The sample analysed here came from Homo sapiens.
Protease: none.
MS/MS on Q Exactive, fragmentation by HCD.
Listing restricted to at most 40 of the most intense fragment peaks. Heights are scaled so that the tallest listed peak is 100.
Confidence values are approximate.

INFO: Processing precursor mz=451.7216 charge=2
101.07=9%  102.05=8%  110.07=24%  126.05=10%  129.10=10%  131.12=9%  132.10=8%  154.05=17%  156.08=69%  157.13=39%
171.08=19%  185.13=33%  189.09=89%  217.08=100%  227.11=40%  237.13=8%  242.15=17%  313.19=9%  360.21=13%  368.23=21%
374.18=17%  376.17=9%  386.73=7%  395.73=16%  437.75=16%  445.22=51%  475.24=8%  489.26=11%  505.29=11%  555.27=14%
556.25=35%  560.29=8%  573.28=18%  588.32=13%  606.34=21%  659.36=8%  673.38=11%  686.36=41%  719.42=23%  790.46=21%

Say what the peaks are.
156.08  y1 +H
227.11  y2 +A
374.18  y3 +F
445.22  y4 +A
573.28  y5 +Q
686.36  y6 +L
217.08  b2 +SE
556.25  y5-NH3
189.09  a2
242.15  internal-LQ
313.19  internal-LQA
101.07  Imm-Q
102.05  Imm-E
110.07  Imm-H

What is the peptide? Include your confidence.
{"SELQAFAH": "almost certain, 99%"}
Probable co-eluting peptide: LAITHHVL [z=2] - y1 132.10, b2 185.13, y3 368.23, y4 505.29, y5 606.34, b6 673.38, y6 719.42, y7 790.46